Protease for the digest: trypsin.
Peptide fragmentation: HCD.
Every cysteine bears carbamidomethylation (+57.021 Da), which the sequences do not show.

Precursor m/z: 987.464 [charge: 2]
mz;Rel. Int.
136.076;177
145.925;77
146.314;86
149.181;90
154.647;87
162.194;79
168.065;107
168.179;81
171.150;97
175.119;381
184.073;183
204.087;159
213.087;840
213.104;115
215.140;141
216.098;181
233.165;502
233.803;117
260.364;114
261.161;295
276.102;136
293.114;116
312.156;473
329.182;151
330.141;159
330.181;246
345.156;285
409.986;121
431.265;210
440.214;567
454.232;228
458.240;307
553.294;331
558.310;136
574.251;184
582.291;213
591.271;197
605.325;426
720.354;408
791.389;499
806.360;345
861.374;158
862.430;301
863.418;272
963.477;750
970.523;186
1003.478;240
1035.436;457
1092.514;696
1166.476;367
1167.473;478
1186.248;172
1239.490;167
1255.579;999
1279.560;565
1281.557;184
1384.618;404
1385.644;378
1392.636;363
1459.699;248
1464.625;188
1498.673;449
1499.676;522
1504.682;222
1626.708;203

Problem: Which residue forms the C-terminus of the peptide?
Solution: Arginine (R)

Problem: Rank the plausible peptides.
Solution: IFSQNEYETAADSTLER (secure, 99%)

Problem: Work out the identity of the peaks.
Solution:
175.12 y1+
605.33 y5+
720.35 y6+
791.39 y7+
862.43 y8+
963.48 y9+
1092.51 y10+
1255.58 y11+
1384.62 y12+
1498.67 y13+
1626.71 y14+
261.16 b2+
330.18 b3-H2O+
458.24 b4-H2O+
233.17 a2+
330.14 int. SQN
136.08 immonium Y
1499.68 y13+ 13C

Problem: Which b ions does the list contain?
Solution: b2.

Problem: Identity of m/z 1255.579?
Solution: The peak at m/z 1255.579 is y11+: the last 11 residues (YETAADSTLER), charge 1+.